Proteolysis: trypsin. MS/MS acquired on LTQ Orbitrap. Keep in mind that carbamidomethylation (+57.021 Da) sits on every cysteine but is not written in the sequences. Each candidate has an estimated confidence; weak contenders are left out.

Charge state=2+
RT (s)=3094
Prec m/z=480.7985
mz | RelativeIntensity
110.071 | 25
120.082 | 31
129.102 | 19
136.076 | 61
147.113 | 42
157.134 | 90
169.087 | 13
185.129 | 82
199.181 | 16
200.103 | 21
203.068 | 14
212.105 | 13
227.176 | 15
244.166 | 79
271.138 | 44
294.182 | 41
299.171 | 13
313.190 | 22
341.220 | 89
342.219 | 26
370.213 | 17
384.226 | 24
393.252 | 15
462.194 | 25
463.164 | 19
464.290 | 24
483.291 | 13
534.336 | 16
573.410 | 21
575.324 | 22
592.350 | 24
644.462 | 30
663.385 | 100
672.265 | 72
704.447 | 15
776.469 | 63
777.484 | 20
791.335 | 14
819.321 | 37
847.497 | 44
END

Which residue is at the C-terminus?
K = lysine.

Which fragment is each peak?
147.113: y(1) +K; 294.182: y(2) +F; 393.252: y(3) +V; 464.290: y(4) +A; 592.350: y(5) +Q; 663.385: y(6) +A; 776.469: y(7) +I; 185.129: b(2) +IA; 129.102: y(1)-18; 575.324: y(5)-17; 157.134: a(2); 200.103: AQ internal; 299.171: QAV internal; 313.190: IAQ internal; 370.213: AQAV internal; 384.226: AIAQ internal; 120.082: immonium F

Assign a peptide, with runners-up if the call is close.
IAIAQAVFK, probability 99%